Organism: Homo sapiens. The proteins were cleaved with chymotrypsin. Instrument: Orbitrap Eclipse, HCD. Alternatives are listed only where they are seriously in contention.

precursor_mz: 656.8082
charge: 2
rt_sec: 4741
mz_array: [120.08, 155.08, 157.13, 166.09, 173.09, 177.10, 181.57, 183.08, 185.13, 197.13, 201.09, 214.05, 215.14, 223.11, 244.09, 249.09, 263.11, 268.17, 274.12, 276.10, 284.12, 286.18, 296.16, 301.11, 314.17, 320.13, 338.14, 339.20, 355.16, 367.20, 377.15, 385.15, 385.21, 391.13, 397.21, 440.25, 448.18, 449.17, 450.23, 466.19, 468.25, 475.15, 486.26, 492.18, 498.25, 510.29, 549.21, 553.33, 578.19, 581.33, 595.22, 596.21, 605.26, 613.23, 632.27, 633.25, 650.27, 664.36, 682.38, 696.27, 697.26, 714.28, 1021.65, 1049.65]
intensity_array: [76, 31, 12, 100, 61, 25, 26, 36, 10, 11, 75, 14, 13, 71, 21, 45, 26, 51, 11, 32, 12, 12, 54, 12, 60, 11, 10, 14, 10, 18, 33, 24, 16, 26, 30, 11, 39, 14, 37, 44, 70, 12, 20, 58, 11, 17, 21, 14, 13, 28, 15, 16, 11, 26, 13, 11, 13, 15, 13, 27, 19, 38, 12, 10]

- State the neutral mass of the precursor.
  1311.602 Da, obtained as 2 × (m/z − 1.00728).

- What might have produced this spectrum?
  EALATITM[+15.9949]QDGF
Reliability: very high
Other candidates: none in contention

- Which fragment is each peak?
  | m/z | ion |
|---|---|
| 120.08 | Imm-F |
| 157.13 | AL-CO internal |
| 166.09 | y1 |
| 173.09 | a2 |
| 183.08 | b2-H2O |
| 185.13 | AL internal |
| 197.13 | TI-H2O internal |
| 201.09 | b2 |
| 215.14 | TI internal |
| 223.11 | y2 |
| 244.09 | QD internal |
| 249.09 | TM[+15.9949] internal |
| 276.10 | M[+15.9949]Q internal |
| 286.18 | a3 |
| 296.16 | b3-H2O |
| 301.11 | QDG internal |
| 314.17 | b3 |
| 320.13 | y3-H2O |
| 338.14 | y3 |
| 367.20 | b4-H2O |
| 377.15 | TM[+15.9949]Q internal |
| 385.21 | b4 |
| 391.13 | M[+15.9949]QD internal |
| 448.18 | y4-H2O |
| 466.19 | y4 |
| 468.25 | b5-H2O |
| 486.26 | b5 |
| 492.18 | TM[+15.9949]QD internal |
| 581.33 | b6-H2O |
| 595.22 | y5-H2O |
| 596.21 | y5-NH3 |
| 613.23 | y5 |
| 682.38 | b7-H2O |
| 696.27 | y6-H2O |
| 697.26 | y6-NH3 |
| 714.28 | y6 |